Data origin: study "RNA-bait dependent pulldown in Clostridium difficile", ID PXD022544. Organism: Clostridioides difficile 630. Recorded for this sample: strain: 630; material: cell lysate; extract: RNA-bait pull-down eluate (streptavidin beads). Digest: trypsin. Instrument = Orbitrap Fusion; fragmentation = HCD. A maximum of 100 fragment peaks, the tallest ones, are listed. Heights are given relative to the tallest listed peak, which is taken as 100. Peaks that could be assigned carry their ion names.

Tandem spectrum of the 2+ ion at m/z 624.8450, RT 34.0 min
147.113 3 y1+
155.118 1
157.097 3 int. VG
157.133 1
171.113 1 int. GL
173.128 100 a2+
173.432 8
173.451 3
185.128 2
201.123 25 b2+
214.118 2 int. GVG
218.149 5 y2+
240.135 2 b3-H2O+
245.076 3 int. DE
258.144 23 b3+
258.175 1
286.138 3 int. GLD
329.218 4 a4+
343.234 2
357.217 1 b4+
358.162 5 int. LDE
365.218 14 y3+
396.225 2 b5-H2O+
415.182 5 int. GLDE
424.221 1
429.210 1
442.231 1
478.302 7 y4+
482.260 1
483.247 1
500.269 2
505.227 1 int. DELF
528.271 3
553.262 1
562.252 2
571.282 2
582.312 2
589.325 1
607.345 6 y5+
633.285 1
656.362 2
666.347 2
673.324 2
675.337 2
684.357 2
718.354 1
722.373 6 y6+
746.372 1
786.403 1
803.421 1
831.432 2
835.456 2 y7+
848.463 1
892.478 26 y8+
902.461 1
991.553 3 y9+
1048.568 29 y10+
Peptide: TVGVGLDELFAK, probability 99%
Theoretical neutral mass: 1247.6762 Da; Precursor mass error: -0.6 ppm; Cleavages seen: 10 of 11; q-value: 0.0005; Source protein: Ribonuclease J (rnj, Q18BF6); Location: 212-223; Species: Clostridioides difficile; Precursor neutral mass: 1247.675 Da; Stretches of unproven order: T1-V2